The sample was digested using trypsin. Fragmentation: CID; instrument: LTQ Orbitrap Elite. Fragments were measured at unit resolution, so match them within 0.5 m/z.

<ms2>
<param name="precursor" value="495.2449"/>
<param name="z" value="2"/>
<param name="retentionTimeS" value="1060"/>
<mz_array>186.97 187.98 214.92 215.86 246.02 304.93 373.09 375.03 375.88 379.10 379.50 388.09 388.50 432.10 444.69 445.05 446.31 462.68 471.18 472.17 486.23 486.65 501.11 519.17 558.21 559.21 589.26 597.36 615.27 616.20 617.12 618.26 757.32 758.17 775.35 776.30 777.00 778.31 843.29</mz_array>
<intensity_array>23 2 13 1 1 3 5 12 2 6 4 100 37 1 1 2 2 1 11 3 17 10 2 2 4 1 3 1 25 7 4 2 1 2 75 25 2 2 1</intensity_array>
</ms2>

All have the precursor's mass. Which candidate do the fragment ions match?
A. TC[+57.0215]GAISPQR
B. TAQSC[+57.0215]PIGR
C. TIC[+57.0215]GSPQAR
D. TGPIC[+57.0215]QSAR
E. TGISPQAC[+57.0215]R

C
Match counts for b and y ions: 1 for A, 3 for B, 11 for C, 2 for D and 1 for E.

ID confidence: 0.99
Fragment matches: 186.97 = a2; 214.92 = b2; 375.03 = b3; 375.88 = b3 iso1; 379.10 = y7-H2O++; 388.09 = y7++; 432.10 = b4; 471.18 = y4; 472.17 = y4 iso1; 486.23 = precursor-H2O++; 501.11 = b5-H2O; 519.17 = b5; 558.21 = y5; 559.21 = y5 iso1; 615.27 = y6; 616.20 = b6; 775.35 = y7; 776.30 = y7 iso1